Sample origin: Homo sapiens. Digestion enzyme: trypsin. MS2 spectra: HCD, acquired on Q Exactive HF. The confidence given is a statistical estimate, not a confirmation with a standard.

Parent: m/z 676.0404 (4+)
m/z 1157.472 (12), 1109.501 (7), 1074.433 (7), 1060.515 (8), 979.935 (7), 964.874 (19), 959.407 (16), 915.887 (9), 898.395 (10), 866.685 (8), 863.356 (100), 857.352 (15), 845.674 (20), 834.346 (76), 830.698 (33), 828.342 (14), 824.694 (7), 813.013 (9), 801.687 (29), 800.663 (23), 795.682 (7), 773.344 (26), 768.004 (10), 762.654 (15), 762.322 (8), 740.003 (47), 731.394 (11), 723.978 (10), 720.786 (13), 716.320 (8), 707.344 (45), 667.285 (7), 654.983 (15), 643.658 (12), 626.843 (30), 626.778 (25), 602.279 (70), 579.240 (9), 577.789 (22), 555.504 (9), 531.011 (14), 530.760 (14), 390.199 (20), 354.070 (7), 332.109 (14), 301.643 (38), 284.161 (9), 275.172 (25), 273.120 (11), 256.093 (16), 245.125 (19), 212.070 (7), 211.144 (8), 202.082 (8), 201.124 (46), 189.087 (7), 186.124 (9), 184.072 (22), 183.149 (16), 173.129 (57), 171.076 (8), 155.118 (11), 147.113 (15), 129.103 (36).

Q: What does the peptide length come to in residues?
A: Residue count: 25.

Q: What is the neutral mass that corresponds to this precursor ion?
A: With 1.00728 as the proton mass, (m/z − 1.00728) × 4 = 2700.132 Da.

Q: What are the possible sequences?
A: LSTDDLKTEEEGKT(+79.97)DGEGNPDDGAK (0.95)

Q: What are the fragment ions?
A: 129.103 = y1-H2O | 147.113 = y1 | 171.076 = int ST-H2O | 173.129 = a2 | 186.124 = int GK | 189.087 = int ST | 201.124 = b2 | 275.172 = y3 | 284.161 = b3-H2O | 301.643 = y6++ | 332.109 = int TDD | 354.070 = int T(+79.97)DG | 390.199 = y4 | 579.240 = y12-H3PO4++ | 602.279 = y6 | 716.320 = y7 | 720.786 = y14++ | 723.978 = y20+++ | 762.322 = y21+++ | 762.654 = y21+++ isotope | 773.344 = y8 | 800.663 = y22+++ | 834.346 = y23+++ | 863.356 = y24+++ | 915.887 = y18-H3PO4++ | 959.407 = y10 | 964.874 = y18++ | 979.935 = y19-H3PO4++ | 1074.433 = y11 | 1157.472 = y12-H3PO4